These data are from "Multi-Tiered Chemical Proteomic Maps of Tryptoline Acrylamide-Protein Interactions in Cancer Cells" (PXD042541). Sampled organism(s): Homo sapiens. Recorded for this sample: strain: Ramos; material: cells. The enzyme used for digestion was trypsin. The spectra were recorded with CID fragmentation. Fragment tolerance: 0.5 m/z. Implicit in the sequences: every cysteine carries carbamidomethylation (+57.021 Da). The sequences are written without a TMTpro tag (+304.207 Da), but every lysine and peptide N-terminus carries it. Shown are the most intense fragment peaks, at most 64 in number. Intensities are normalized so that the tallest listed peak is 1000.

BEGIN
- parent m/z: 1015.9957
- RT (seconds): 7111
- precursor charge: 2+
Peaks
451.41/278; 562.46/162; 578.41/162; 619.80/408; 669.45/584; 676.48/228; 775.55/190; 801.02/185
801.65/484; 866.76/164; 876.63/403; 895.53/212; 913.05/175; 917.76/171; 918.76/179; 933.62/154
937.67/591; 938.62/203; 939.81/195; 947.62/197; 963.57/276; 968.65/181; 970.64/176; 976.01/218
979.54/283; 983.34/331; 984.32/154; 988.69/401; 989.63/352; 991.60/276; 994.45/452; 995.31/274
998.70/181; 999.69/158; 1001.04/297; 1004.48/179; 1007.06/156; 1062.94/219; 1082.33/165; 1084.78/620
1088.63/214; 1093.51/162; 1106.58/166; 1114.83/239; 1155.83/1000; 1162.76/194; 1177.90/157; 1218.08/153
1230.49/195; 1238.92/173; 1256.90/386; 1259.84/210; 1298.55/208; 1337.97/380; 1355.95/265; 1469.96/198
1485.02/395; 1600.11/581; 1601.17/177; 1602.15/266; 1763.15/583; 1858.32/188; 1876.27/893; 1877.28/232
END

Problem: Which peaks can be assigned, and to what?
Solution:
  1155.83 b9
  1876.27 b15
  1084.78 b8
  937.67 b7
  1763.15 b14
  1600.11 b13
  619.80 b4
  876.63 y7
  1485.02 b12
  1256.90 b10
  1337.97 b11-H2O
  1355.95 b11
  1877.28 b15 M+1
  676.48 y5
  938.62 b7 M+1
  1469.96 y13
  947.62 y8
  775.55 y6
  1601.17 b13 M+1
  1238.92 b10-H2O
  866.76 b6
  562.46 b3
  1007.06 precursor-H2O++

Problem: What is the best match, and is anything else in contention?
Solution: SGIGSCAFATVEDYLH (0.99)